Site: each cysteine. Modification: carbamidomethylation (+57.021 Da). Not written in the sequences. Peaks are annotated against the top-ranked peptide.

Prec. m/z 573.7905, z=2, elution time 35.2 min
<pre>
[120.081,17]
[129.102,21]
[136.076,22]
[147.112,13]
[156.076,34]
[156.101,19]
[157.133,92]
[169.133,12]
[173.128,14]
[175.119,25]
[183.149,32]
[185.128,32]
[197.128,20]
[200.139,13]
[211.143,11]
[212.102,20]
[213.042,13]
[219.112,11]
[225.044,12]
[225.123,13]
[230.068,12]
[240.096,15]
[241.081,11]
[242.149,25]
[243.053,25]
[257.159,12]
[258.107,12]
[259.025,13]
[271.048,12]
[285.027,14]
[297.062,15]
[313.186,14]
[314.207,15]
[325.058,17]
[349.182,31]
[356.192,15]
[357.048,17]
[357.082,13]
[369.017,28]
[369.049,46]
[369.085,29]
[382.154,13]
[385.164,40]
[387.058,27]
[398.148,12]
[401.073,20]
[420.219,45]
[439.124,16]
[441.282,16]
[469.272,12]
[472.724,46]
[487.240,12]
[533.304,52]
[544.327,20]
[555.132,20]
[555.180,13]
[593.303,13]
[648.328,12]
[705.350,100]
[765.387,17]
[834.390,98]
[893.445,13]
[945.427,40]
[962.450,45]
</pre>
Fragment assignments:
* 175.119 = y1 +R
* 349.182 = y3 +SS
* 420.219 = y4 +A
* 533.304 = y5 +L
* 648.328 = y6 +D
* 705.350 = y7 +G
* 834.390 = y8 +E
* 962.450 = y9 +Q
* 185.128 = b2 +AL
* 313.186 = b3 +Q
* 945.427 = y9-NH3
* 472.724 = y9-H2O²⁺
* 157.133 = a2
* 240.096 = internal-QE-H2O
* 242.149 = internal-LQ
* 258.107 = internal-QE
Peptide candidates:
* ALQEGDLASSR (prob. 99%)
Modifications: none; Monoisotopic mass: 1145.5677 Da; Share of listed intensity explained: 44%; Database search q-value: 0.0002; Protein: Exocyst complex component 1 (EXOC1, Q9NV70); Taxon: Homo sapiens; Observed mass: 1145.566 Da; Residues whose order the peaks leave open: A1-L2

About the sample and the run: The sample derives from Homo sapiens. Sample details: strain: hTERT ipn02.3 2lambda Schwann cell line; material: cultured Schwann cells; genotype: NF2 knockout; clone: NF2 knockout clone 3; medium: DMEM with 10% fetal bovine serum; extract: multiplexed kinase inhibitor bead (MIB) enrichment. Proteins were digested with trypsin. MS2 spectra: HCD, acquired on Q Exactive HF.